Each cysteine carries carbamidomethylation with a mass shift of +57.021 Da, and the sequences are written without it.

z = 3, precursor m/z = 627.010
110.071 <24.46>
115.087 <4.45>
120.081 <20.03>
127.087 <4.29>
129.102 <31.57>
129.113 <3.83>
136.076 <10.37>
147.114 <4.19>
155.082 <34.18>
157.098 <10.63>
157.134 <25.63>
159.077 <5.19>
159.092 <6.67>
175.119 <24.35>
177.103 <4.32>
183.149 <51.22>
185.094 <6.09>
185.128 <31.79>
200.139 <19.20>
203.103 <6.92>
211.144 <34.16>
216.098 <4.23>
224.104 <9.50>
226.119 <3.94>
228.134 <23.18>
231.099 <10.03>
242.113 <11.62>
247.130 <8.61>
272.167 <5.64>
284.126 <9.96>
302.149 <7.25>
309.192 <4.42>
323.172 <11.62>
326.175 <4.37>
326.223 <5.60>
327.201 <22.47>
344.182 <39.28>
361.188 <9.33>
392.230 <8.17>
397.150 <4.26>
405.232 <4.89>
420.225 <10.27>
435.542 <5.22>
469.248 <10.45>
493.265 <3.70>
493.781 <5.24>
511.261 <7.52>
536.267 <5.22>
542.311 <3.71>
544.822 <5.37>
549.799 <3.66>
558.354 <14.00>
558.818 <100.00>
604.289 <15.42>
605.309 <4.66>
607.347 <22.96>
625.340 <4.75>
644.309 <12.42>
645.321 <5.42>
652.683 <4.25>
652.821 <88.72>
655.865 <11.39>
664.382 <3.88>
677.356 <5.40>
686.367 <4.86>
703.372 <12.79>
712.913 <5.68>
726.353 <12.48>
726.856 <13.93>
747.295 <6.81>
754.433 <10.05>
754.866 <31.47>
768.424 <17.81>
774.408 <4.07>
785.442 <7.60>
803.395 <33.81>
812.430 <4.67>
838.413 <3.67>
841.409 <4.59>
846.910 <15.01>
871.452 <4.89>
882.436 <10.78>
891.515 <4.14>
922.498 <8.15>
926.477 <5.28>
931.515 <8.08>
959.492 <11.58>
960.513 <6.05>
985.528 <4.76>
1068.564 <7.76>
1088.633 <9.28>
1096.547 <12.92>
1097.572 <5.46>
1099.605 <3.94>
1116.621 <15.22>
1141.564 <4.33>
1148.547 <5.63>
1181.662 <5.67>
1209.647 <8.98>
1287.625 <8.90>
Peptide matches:
  NLVLHSARPGAPPPQPLD [99%]
Molecular formula: C84H135N25O24
Monoisotopic mass: 1878.0112 Da
Share of listed intensity explained: 29%
Cleavages seen: 9 of 17
Taxon: Homo sapiens
Cleavage: one end was not made by the enzyme
Labelled peaks: 558.818 -> b11 2+, 344.182 -> y3, 110.071 -> imm H, 228.134 -> b2, 607.347 -> b12 2+, 327.201 -> b3, 200.139 -> a2, 768.424 -> b15 2+, 1116.621 -> b11, 323.172 -> PPQ internal, 655.865 -> b13 2+, 420.225 -> PPPQ internal, 1088.633 -> a11, 247.130 -> y2, 309.192 -> b3-H2O, 326.175 -> y3-H2O, 891.515 -> b8, 1099.605 -> b11-NH3, 226.119 -> PGA internal, 664.382 -> b6, 129.113 -> imm R

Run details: Sample: Homo sapiens. Sample conditions: material: urine; method: Orbitrap Exploris 480, FAIMS 3 compensation voltages, 180 min gradient. Digested with trypsin. Acquired with HCD fragmentation.